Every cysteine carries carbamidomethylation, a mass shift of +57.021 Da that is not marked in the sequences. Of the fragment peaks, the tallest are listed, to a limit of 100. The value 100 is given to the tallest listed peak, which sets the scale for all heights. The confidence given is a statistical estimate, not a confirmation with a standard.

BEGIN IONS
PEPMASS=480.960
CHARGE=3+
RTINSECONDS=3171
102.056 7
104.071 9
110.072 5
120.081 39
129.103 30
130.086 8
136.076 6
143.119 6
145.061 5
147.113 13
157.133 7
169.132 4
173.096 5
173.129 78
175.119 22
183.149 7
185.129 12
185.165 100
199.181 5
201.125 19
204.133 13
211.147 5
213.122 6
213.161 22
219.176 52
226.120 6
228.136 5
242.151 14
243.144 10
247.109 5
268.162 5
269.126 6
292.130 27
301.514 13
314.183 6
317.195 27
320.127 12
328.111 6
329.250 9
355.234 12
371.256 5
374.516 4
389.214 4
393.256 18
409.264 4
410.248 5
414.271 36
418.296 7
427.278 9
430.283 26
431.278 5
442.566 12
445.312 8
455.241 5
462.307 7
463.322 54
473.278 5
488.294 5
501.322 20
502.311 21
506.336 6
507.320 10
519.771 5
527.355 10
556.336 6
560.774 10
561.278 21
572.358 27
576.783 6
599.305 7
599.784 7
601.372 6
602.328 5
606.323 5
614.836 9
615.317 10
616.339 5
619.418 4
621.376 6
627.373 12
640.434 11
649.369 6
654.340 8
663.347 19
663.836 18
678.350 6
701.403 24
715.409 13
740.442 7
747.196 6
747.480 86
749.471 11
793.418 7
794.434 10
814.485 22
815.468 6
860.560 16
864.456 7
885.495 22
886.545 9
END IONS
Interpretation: SLLNKAIEAALAAR
Probability correct: 0.99
Modifications: none | Molecular formula: C63H113N19O19 | Monoisotopic mass: 1439.8460 Da | Share of listed intensity explained: 22% | Bonds covered: 10 of 13 | Protein: Delta-1-pyrroline-5-carboxylate dehydrogenase, mitochondrial (ALDH4A1, P30038) | Position in protein: 100-113 | Protein's organism: Homo sapiens
Assigned peaks: 102.06: immonium E, 173.13: a2, 175.12: y1, 201.13: b2, 314.18: int. NKA, 317.20: y3, 410.25: b4-18, 430.28: y4, 501.32: y5, 507.32: y10^2, 556.34: b5, 572.36: y6, 627.37: b6, 701.40: y7, 814.49: y8

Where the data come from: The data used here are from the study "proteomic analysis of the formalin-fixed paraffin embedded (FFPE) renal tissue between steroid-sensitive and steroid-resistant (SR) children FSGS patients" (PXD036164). The sample was obtained from Homo sapiens. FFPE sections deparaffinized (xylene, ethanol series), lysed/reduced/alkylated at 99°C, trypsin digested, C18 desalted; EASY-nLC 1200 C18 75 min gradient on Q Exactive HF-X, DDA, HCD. Digestion enzyme: trypsin. MS/MS fragmentation: HCD.